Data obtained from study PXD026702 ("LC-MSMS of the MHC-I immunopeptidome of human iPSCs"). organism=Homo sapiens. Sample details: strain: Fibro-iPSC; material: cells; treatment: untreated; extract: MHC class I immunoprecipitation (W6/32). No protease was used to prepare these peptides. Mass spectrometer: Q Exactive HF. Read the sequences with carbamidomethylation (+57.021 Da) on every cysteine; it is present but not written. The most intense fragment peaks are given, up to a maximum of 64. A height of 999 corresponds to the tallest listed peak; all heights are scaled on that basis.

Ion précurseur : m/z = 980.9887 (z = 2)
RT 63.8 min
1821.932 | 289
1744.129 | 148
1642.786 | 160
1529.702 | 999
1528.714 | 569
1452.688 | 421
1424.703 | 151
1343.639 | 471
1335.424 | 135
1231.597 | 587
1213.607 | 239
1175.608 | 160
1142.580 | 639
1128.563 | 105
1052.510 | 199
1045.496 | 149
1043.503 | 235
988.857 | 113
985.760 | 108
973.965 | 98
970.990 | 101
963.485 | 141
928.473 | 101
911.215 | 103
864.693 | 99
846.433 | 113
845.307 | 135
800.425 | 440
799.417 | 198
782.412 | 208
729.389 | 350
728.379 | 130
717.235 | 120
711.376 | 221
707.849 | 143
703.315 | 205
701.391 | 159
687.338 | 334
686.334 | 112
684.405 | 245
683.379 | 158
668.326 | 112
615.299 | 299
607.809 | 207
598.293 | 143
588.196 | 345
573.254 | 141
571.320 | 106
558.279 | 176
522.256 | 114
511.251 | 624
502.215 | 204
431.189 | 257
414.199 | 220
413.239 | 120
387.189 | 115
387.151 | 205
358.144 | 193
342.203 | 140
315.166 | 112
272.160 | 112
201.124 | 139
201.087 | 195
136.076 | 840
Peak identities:
b3 +SQV	315.166
b6 +KGA	571.320
b7 +I	684.405
b9 +DE	928.473
b10 +D	1043.503
b10^2	522.256
b11 +V	1142.580
b12 +A	1213.607
b15 +EAD	1528.714
b8-NH3	782.412
Proposed peptides:
1. SQVKGAIDEDVAEADIIST [confident]
Modifications: none | Formula: C82H137N21O34 | Monoisotopic mass: 1959.9637 Da | Mass error: -0.4 ppm | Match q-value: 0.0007 | From protein: Serine/threonine-protein phosphatase 2A 55 kDa regulatory subunit B delta isoform (PPP2R2D, Q66LE6) | Protein positions: 21-39 | Taxon: Homo sapiens